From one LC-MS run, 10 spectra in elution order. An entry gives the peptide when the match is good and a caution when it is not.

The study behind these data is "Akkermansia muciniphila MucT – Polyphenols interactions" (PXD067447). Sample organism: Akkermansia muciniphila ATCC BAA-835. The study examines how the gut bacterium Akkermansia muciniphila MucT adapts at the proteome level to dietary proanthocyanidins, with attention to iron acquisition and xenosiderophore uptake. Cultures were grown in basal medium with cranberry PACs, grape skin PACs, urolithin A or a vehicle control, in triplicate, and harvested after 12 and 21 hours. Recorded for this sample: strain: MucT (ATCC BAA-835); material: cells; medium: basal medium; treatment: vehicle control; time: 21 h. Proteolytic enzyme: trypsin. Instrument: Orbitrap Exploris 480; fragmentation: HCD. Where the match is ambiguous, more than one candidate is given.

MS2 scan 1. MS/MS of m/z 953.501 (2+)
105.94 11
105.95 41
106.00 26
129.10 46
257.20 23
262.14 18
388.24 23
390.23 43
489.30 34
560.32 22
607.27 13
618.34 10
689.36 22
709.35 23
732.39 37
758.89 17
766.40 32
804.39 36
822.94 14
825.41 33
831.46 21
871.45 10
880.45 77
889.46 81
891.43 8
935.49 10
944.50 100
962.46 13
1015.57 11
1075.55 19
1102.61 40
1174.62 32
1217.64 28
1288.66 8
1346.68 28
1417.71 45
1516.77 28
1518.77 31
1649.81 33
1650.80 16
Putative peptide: KKMTAEDSALVNEVKDK 0.99
Annotation: 944.50 precursor-H2O++, 889.46 y_16++, 880.45 b_16++, 129.10 y_1-H2O+, 1417.71 b_13+, 390.23 y_3+, 1102.61 y_10+, 732.39 y_6+, 804.39 b_7+, 825.41 y_15++, 1649.81 y_15+, 1174.62 b_11+, 1518.77 y_14+, 1217.64 y_11+, 1346.68 y_12+, 1516.77 b_14+, 709.35 b_13++, 257.20 b_2+, 388.24 b_3+, 689.36 b_6+, 560.32 b_5+, 831.46 y_7+, 1075.55 b_10+, 262.14 y_2+, 758.89 b_14++, 822.94 b_15++, 962.46 b_9+, 1015.57 y_9+, 871.45 b_16-H2O++, 618.34 y_5+, 1288.66 b_12+, 891.43 b_8+

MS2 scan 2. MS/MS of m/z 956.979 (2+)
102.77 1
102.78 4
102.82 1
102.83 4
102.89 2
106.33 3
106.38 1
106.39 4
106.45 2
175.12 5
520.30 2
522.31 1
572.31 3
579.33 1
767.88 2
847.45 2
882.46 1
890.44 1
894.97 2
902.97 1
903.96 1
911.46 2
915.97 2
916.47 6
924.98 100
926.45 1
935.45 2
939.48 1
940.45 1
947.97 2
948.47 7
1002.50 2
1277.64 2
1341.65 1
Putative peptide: SGGTIRPGFEGGQM(ox)PLHR 0.60 / something unlisted 0.40
Annotation: 924.98 precursor-CH4SO++, 948.47 precursor-NH3++, 175.12 y_1+, 572.31 b_6+, 1277.64 y_12-CH4SO+, 947.97 precursor-H2O++, 1002.50 b_10+, 911.46 y_8+, 847.45 y_8-CH4SO+, 522.31 y_4+, 1341.65 y_12+

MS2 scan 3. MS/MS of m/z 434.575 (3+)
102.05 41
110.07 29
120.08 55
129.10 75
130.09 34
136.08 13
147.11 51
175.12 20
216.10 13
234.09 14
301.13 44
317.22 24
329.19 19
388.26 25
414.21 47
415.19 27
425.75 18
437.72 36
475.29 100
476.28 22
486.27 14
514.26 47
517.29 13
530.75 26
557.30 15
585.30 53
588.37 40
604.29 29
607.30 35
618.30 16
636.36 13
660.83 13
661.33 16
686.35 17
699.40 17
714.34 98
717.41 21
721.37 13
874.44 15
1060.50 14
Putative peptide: EREVAEISAGLK 0.99
Annotation: 475.29 y_5+, 714.34 b_6+, 129.10 y_1-H2O+, 585.30 b_5+, 147.11 y_1+, 514.26 b_4+, 414.21 b_7++, 102.05 a_1+, 588.37 y_6+, 130.09 y_1-NH3+, 415.19 b_3+, 388.26 y_4+, 317.22 y_3+, 717.41 y_7+, 686.35 a_6+, 699.40 y_7-H2O+, 557.30 a_5+, 216.10 internal-SAG

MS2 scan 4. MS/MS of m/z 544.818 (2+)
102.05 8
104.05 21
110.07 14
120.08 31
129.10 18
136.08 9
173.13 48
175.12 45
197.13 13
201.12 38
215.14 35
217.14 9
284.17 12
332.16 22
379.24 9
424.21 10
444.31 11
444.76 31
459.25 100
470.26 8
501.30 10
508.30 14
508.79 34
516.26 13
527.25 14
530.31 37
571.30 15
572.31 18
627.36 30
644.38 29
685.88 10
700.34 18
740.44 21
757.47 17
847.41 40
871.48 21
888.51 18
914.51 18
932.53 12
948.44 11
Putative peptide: SLMIAEIRR 0.99
Annotation: 173.13 a_2+, 175.12 y_1+, 201.12 b_2+, 444.76 y_7++, 627.36 y_5-NH3+, 644.38 y_5+, 332.16 b_3+, 740.44 y_6-NH3+, 104.05 imm(M), 871.48 y_7-NH3+, 914.51 b_8+, 888.51 y_7+, 757.47 y_6+, 444.31 y_3+, 501.30 y_8++, 379.24 y_6++, 102.05 imm(E)

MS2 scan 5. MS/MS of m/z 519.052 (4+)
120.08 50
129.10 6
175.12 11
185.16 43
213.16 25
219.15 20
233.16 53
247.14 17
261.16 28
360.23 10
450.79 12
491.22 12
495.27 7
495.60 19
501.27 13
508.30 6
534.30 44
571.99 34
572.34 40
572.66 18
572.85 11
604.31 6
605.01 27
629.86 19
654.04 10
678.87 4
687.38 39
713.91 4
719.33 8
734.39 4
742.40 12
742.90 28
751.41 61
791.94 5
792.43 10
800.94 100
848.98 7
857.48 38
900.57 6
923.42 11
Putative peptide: IFVIVQDDKDLSKAIGRR 0.99
Annotation: 800.94 y_14++, 233.16 a_2+, 120.08 imm(F), 534.30 y_14+++, 185.16 internal-VI-CO, 857.48 y_15++, 571.99 y_15+++, 261.16 b_2+, 742.90 b_13-NH3++, 605.01 y_16+++, 213.16 internal-VI, 219.15 internal-FV-CO, 629.86 y_11++, 247.14 internal-FV, 501.27 y_13+++, 450.79 y_8++, 175.12 y_1+, 654.04 y_17+++, 360.23 b_3+, 792.43 y_14-NH3++, 848.98 y_15-NH3++, 900.57 y_8+, 508.30 y_9++, 791.94 y_14-H2O++, 678.87 y_12-NH3++
Another precursor seems to contribute: IGFDLGGSDR, 2+, precursor 518.76. Ions: 491.22 y_5+, 604.31 y_6+, 719.33 y_7+, 923.42 y_9+

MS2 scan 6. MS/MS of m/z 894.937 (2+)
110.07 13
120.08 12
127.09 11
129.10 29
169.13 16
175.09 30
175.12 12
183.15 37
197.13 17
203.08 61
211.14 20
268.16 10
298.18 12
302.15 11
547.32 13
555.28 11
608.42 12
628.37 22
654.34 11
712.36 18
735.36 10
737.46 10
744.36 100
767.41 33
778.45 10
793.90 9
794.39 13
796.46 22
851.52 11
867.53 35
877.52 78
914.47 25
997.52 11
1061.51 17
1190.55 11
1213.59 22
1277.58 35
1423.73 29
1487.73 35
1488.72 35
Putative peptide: AMVPLSEM(ox)FGYSTAIR 0.99
Annotation: 744.36 y_13++, 203.08 b_2+, 183.15 internal-PL-CO, 1277.58 y_11+, 1488.72 y_13+ iso1, 1487.73 y_13+, 767.41 y_7+, 175.09 a_2+, 1423.73 y_13-CH4SO+, 914.47 y_8+, 1213.59 y_11-CH4SO+, 211.14 internal-PL, 712.36 y_13-CH4SO++, 1061.51 y_9+, 197.13 internal-VP, 169.13 internal-VP-CO, 547.32 y_5+, 794.39 y_14++ iso1, 175.12 y_1+, 120.08 imm(F), 298.18 internal-PLS, 1190.55 y_10+, 302.15 b_3+, 735.36 y_13-H2O++, 793.90 y_14++

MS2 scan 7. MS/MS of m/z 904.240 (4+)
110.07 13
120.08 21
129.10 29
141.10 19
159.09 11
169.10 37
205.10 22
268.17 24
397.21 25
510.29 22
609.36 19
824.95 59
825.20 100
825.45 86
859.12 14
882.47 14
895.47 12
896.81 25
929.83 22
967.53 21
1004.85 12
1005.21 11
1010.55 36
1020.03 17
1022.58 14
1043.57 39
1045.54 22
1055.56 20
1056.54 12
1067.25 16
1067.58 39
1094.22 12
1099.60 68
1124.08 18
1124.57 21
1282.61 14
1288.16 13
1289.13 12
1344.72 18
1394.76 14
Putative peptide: FGIPAVELVLTNLHAGGKFGQGAYKYSGGLHGVGAK 0.90
Annotation: 825.20 y_33++++ iso1, 825.45 y_33++++ iso2, 1099.60 y_33+++, 824.95 y_33++++, 1043.57 y_31+++, 1067.58 y_32+++ iso1, 169.10 internal-PA, 1010.55 y_30+++, 129.10 y_1-H2O+, 397.21 internal-PAVE, 896.81 y_27+++, 268.17 internal-GIP, 929.83 y_28+++, 510.29 internal-PAVEL, 205.10 b_2+, 1045.54 y_11+, 120.08 imm(F), 967.53 y_29+++, 1055.56 y_22++, 609.36 internal-PAVELV, 141.10 internal-PA-CO, 1124.08 y_23++, 1344.72 y_27++, 1020.03 y_21++, 1067.25 y_32+++, 859.12 y_26+++, 882.47 y_10+, 1288.16 y_26++, 110.07 imm(H)

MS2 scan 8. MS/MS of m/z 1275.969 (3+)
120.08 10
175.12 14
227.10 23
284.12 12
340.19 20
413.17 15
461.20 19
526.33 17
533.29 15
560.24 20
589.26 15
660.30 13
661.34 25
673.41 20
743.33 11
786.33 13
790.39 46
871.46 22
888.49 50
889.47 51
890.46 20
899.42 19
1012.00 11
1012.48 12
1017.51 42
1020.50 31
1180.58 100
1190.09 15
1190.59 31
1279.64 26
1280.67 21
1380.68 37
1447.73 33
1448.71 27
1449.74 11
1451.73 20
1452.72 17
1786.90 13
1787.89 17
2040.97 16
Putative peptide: SQFKLNGLPADEFPELPSFEQATVYQVEQNMLR 0.90
Annotation: 1180.58 y_9+, 888.49 b_8+, 790.39 y_6+, 1017.51 y_8+, 1380.68 y_11+, 1447.73 b_13+, 1020.50 y_17++, 1190.59 y_20++ iso1, 1279.64 y_10+, 661.34 y_5+, 227.10 internal-PE, 871.46 b_8-NH3+, 340.19 internal-PEL, 560.24 internal-PADEF, 1451.73 y_12+, 461.20 internal-PSFE, 1787.89 b_16+ iso1, 413.17 internal-PADE, 533.29 y_4+, 589.26 internal-PSFEQ, 1190.09 y_20++, 175.12 y_1+, 1786.90 b_16+, 660.30 internal-PSFEQA, 284.12 internal-PAD, 120.08 imm(F)

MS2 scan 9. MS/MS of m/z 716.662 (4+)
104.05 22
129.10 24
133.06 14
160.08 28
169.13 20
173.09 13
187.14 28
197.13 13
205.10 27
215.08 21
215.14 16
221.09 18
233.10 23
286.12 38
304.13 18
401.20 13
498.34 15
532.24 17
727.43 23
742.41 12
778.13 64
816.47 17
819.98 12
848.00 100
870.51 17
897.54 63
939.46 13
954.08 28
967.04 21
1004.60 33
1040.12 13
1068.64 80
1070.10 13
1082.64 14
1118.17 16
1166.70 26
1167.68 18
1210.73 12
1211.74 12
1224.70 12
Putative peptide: MTALDPVGATLVGALGWKLVKEDILPR 0.99
Annotation: 848.00 y_15++, 1068.64 y_20++, 778.13 y_22+++, 897.54 y_16++, 286.12 b_3-H2O+, 1004.60 y_18++, 187.14 internal-TL-CO, 954.08 y_17++, 205.10 a_2+, 1166.70 y_22++, 233.10 b_2+, 727.43 y_12++, 104.05 imm(M), 215.08 b_2-H2O+, 169.13 internal-PV-CO, 304.13 b_3+, 532.24 b_5+, 870.51 y_7+, 816.47 y_23+++, 215.14 internal-TL, 1118.17 y_21++, 498.34 y_4+, 1082.64 y_9+, 1040.12 y_19++, 197.13 internal-PV, 939.46 b_10-H2O+, 401.20 internal-TALD, 173.09 internal-TA, 1211.74 y_10+ iso1, 742.41 y_6+, 1210.73 y_10+

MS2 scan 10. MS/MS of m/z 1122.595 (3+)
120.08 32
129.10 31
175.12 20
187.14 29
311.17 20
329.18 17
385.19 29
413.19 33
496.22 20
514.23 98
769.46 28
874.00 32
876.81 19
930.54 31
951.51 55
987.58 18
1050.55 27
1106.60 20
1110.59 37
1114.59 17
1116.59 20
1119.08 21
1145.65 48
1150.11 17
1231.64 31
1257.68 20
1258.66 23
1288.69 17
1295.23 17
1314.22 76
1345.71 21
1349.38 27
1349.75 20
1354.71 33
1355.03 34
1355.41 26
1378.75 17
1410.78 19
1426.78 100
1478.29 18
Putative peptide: (pyro)-QVCVTPGAPGFEDKIRDFIIQEVAPLVDAVR 0.60 / something unlisted 0.40
Annotation: 1426.78 y_26++, 514.23 b_5+, 1314.22 y_23++, 413.19 b_4+, 120.08 imm(F), 385.19 a_4+, 769.46 y_7+, 1116.59 precursor-H2O+++, 175.12 y_1+, 1349.75 y_24++, 496.22 b_5-H2O+